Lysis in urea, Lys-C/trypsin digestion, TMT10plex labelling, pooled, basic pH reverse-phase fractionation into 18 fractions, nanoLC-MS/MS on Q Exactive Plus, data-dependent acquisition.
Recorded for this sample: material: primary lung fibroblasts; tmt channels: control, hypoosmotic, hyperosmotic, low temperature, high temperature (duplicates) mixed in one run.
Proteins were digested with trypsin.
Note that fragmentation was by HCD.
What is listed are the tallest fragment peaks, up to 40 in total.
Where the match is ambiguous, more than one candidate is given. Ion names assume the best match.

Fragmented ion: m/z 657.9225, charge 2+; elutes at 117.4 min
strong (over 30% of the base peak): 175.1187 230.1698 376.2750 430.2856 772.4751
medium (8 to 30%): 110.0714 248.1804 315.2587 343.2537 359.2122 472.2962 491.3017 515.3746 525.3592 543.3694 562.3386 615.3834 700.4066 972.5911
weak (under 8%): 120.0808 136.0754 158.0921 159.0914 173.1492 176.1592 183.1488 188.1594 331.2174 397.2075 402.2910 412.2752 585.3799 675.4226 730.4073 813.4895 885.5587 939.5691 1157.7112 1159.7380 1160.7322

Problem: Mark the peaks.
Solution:
230.1698: intact tag
315.2587: a1
343.2537: b1
376.2750: y1
397.2075: int(PLAD)
402.2910: a2
412.2752: b2-H2O
430.2856: b2
491.3017: y2
515.3746: a3
525.3592: b3-H2O
543.3694: b3
562.3386: y3
675.4226: y4
772.4751: y5
885.5587: y6
939.5691: b7
972.5911: y7

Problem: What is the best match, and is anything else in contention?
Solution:
#1 [TMT6plex]-ISIPLADK[TMT6plex] [very high, 99%]

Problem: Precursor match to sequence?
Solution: Theory gives m/z 657.9235; the error is then -1.5 ppm.

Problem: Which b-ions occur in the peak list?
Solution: b1, b2, b3 and b7.

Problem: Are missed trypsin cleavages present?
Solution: There are none.